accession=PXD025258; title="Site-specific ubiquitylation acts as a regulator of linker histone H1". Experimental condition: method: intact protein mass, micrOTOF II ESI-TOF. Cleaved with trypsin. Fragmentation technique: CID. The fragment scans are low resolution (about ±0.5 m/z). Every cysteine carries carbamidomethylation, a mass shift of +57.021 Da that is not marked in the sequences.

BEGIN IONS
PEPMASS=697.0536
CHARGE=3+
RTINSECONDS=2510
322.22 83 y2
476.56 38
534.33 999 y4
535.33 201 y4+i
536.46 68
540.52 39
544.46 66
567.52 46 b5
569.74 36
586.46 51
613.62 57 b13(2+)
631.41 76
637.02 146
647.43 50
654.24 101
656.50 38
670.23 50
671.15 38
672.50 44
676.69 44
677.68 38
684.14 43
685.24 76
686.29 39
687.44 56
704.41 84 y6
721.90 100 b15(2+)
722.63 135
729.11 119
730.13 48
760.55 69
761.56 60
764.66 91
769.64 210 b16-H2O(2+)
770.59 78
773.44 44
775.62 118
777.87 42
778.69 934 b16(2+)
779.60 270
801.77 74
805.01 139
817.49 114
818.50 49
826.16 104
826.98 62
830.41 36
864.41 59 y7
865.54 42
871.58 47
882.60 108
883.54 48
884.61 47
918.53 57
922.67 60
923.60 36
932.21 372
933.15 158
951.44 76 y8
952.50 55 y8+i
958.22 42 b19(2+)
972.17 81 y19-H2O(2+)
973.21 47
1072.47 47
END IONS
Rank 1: KIIVLTGAGVSVSCGIPDFR (0.99)
Chemical formula: C93H157N25O27S
Mass error: -0.6 ppm
Bonds covered: 8 of 19
Neutral mass: 2088.139 Da
Residues whose order the peaks leave open: K1-L5, T6-V12, P17-D18